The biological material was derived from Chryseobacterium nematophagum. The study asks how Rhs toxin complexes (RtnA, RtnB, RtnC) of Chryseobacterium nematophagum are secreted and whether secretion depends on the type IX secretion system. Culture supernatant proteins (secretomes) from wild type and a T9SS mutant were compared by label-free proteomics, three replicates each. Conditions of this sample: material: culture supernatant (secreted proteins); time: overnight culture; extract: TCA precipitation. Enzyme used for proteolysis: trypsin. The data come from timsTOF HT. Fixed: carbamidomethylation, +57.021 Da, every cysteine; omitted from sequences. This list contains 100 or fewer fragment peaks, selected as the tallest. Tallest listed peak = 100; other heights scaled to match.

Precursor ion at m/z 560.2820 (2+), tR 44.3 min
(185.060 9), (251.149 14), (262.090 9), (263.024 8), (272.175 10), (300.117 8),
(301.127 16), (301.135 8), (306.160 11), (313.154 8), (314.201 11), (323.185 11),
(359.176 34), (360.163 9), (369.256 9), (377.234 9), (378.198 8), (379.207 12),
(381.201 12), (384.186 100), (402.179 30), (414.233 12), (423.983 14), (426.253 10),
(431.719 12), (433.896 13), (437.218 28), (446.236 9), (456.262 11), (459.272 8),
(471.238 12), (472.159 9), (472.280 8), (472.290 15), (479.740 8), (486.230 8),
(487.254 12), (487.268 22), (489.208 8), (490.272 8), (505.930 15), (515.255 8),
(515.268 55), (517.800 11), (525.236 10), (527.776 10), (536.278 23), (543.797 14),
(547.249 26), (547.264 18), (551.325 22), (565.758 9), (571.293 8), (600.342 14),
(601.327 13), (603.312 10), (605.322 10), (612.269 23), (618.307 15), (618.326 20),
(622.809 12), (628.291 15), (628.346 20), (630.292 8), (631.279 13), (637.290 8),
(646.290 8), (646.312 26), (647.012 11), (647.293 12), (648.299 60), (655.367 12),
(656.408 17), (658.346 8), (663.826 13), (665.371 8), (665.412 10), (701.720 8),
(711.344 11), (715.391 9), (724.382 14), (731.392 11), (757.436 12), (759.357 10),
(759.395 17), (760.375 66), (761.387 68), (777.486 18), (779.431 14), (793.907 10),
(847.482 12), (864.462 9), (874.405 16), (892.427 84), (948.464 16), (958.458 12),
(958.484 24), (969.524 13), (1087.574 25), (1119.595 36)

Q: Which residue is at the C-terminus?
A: Asparagine, N.

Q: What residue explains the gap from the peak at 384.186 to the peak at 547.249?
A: They sit 163.063 apart, and that matches tyrosine (Y) (residue mass 163.063).

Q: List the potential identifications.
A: {"GGLMLTYHLN(deam)": "firm, 98%"}

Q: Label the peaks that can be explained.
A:
mz,ion
359.176,b4
381.201,y6(2+)
384.186,y3
402.179,internal-TYH
437.218,b8(2+)
547.249,y4
630.292,y5-H2O
631.279,y5-NH3
648.299,y5
761.387,y6
874.405,y7-H2O
892.427,y7

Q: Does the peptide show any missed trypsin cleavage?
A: Missed sites: 0.

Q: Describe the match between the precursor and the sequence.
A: Against the calculated m/z of 560.2788, the error is +5.7 ppm.

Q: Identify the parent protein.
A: DUF3575 domain-containing protein (D1631_06960, A0A3M7TF29), residues 199 to 208; it is shared, with other genes numbering 1.